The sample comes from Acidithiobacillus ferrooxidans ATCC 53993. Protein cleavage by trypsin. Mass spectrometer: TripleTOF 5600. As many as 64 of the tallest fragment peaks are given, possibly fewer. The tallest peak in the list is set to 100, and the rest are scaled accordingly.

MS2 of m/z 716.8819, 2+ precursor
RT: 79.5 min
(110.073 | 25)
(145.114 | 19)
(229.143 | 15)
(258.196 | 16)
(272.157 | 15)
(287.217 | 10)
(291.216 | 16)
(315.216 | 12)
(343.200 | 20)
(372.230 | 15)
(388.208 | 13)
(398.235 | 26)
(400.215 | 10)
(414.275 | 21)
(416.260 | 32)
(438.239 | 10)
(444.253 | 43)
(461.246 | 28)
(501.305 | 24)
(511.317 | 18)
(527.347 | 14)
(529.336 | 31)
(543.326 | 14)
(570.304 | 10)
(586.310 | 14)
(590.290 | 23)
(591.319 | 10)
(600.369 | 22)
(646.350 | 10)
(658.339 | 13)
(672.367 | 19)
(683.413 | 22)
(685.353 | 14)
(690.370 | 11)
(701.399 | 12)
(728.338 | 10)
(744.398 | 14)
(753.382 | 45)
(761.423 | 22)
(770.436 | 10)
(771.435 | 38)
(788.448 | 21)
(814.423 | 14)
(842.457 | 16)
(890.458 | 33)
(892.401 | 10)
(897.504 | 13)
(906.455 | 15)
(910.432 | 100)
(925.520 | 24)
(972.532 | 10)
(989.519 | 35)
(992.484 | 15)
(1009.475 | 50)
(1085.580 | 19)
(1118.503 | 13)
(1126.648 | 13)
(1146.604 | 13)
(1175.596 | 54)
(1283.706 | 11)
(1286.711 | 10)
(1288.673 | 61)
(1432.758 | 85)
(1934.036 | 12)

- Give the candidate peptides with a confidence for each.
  {"[+144.1021]-LGEVEAAETTLR": "99%"}

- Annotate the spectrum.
  1175.596  y11
444.253  b3
989.519  y9
890.458  y8
416.260  a3
761.423  y7
672.367  b5
258.196  b1
372.230  y3-NH3
543.326  b4
744.398  y7-NH3
315.216  b2
690.370  y6
287.217  a2

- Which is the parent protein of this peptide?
  Sulfotransferase family protein (DN052_09895, A0A2W1K2B8), residues 401 to 412.